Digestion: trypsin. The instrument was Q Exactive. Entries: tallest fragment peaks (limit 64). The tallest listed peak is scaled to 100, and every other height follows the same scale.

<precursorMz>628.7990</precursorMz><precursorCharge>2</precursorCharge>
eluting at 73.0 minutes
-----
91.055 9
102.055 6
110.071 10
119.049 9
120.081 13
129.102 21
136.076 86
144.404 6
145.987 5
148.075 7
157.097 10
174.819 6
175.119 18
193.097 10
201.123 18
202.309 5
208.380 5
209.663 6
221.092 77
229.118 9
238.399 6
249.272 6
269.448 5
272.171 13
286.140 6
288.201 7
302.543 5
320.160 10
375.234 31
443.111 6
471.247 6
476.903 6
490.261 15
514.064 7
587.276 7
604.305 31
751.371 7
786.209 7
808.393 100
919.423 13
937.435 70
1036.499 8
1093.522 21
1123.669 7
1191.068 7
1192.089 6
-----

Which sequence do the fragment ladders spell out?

For the precursor at m/z 628.7990 in charge state 2+, the neutral mass is 1255.583 Da.

Reading from the C-terminal end, the y series starts at water plus a proton (19.018):
y1 175.119: +156.101 = R
y2 288.201: +113.082 = L/I
y3 375.234: +87.033 = S
y4 490.261: +115.027 = D
y5 604.305: +114.044 = N
y6 751.371: +147.066 = F
y7 808.393: +57.022 = G
y8 937.435: +129.042 = E
y9 1036.499: +99.064 = V
y10 1093.522: +57.023 = G
Last y ion to MH+: 163.07 = Y

b series, N-terminal end first, starting from the mass of a proton (1.007):
b2 221.092: +220.085 = a gap (could be G + Y, in either order)
b3 320.160: +99.068 = V

The peptide in the match is YGVEGFNDSLR, at 1255.583 Da by calculation. The mass differences alone cannot distinguish L from I.

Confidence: near certain
Interpreted peaks: 175.119 y1 | 288.201 y2 | 375.234 y3 | 490.261 y4 | 604.305 y5 | 751.371 y6 | 808.393 y7 | 937.435 y8 | 1036.499 y9 | 1093.522 y10 | 221.092 b2 | 320.160 b3 | 587.276 y5-NH3 | 919.423 y8-H2O | 193.097 a2 | 129.102 int. GV-CO | 157.097 int. GV | 201.123 int. SL | 229.118 int. VE | 286.140 int. GVE | 102.055 imm E | 120.081 imm F | 136.076 imm Y